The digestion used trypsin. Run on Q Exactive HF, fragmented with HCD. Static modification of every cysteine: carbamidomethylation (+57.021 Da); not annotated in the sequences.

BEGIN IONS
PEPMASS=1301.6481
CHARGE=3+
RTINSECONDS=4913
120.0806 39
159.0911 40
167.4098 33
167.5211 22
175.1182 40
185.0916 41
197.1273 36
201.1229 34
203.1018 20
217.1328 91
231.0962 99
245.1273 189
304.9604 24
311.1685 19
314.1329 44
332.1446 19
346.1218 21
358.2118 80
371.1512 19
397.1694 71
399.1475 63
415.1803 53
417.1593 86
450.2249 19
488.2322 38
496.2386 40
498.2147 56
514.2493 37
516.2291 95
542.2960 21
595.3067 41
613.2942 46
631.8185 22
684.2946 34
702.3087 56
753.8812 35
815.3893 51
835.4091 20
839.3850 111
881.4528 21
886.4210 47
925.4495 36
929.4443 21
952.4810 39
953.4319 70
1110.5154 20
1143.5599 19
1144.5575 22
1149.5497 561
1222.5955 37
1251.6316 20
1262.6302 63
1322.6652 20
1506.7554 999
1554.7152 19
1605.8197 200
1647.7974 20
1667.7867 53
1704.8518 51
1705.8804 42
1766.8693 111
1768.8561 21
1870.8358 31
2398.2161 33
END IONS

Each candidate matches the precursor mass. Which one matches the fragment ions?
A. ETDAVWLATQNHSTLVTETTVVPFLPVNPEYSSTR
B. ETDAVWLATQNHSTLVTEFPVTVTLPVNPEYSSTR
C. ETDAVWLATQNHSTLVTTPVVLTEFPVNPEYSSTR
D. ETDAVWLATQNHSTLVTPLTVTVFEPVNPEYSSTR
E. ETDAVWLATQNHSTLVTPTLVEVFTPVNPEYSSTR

(A)

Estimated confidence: 99%
Labelled peaks: 1506.7554 y13, 1149.5497 y10, 1605.8197 y14, 245.1273 internal-PF, 839.3850 y7, 1766.8693 b16, 231.0962 b2, 516.2291 b5, 217.1328 internal-PF-CO, 417.1593 b4, 358.2118 internal-PFL, 953.4319 y8, 1262.6302 y11, 399.1475 b4-H2O, 498.2147 b5-H2O, 702.3087 b6, 1667.7867 b15, 815.3893 b7, 886.4210 b8, 613.2942 y5, 314.1329 internal-TET-H2O, 159.0911 imm W, 175.1182 y1, 120.0806 imm F, 488.2322 a5, 925.4495 b17-H2O++, 197.1273 internal-VP, 753.8812 y13++, 684.2946 b6-H2O, 201.1229 internal-VT, 631.8185 y11++, 346.1218 b3, 203.1018 a2, 332.1446 internal-TET, 311.1685 internal-PVN, 1554.7152 b14, 450.2249 y4